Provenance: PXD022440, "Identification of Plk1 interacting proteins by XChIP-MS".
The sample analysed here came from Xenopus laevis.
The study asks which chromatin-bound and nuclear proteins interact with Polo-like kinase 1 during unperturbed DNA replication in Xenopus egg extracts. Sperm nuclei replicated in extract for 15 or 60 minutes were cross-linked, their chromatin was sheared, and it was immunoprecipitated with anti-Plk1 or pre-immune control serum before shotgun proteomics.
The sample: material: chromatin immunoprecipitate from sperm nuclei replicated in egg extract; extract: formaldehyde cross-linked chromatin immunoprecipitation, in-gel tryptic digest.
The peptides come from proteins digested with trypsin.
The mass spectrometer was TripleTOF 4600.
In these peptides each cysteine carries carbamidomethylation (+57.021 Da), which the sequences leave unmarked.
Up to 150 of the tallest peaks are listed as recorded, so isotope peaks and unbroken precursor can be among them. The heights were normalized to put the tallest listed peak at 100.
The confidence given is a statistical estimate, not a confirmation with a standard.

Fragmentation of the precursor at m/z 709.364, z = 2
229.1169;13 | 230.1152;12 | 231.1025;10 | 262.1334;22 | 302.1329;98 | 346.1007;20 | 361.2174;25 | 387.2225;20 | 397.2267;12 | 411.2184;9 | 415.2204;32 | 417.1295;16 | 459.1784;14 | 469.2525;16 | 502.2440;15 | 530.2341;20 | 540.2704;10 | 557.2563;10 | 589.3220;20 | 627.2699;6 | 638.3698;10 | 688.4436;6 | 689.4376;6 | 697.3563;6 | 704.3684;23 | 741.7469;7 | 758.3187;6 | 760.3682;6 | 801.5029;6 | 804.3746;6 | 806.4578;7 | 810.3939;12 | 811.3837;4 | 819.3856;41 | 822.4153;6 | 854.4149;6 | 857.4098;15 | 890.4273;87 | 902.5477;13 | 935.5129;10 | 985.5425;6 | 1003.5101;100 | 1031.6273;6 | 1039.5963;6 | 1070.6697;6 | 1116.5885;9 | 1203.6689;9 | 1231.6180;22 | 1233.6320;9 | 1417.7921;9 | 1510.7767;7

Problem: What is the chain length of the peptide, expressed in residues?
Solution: 13 amino acid residues.

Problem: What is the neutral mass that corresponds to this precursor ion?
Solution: Applying (m/z − 1.00728) × 2 yields 1416.713 Da.

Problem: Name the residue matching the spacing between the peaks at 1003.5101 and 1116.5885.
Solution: The step is 113.0784; leucine or isoleucine (L/I) has residue mass 113.0841 and matches it.

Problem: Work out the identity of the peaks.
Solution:
- 1003.5101: y9
- 302.1329: b3
- 890.4273: y8
- 819.3856: y7
- 415.2204: b4
- 361.2174: y3
- 1231.6180: y11
- 589.3220: y5
- 417.1295: int ADDD
- 502.2440: y9^2
- 459.1784: int DDDL
- 1116.5885: y10
- 811.3837: b8-H2O

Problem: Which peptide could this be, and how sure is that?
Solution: SVDIIADDDLVDK (confidence 0.99)

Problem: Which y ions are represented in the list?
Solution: y3, y5, y7, y8, y9, y10 and y11.

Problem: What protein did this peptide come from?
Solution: Maternal DNA replication licensing factor mcm3 (mmcm3, P49739), residues 216 to 228.